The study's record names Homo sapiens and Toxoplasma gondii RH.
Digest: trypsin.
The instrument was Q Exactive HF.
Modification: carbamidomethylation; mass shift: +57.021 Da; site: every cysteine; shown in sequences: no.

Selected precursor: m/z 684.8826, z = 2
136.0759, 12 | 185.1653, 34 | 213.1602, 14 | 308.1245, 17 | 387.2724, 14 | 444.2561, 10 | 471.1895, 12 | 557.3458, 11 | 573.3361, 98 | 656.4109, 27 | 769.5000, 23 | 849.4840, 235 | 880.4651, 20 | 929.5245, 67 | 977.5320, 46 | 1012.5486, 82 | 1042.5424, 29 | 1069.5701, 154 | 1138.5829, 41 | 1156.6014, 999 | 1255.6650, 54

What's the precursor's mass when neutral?
Using (m/z − 1.00728) × 2, the mass is 1367.751 Da.

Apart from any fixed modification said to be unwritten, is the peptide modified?
No, nothing to report.

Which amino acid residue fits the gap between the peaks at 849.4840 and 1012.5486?
Spacing 163.0646 -> tyrosine (Y), residue mass 163.0633.

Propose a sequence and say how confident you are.
LVSGYYIGEIVR [confident, 99%]

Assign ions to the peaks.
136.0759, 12 imm Y | 185.1653, 34 a2 | 213.1602, 14 b2 | 308.1245, 17 internal-SGY | 387.2724, 14 y3 | 444.2561, 10 ? | 471.1895, 12 internal-SGYY | 557.3458, 11 ? | 573.3361, 98 y5 | 656.4109, 27 ? | 769.5000, 23 ? | 849.4840, 235 y7 | 880.4651, 20 ? | 929.5245, 67 ? | 977.5320, 46 ? | 1012.5486, 82 y8 | 1042.5424, 29 ? | 1069.5701, 154 y9 | 1138.5829, 41 y10-H2O | 1156.6014, 999 y10 | 1255.6650, 54 y11
Probably co-isolated: GDGPICLVLAPTR [z=2] - y4 444.2561, y5 557.3458, y6 656.4109, y7 769.5000, y8 929.5245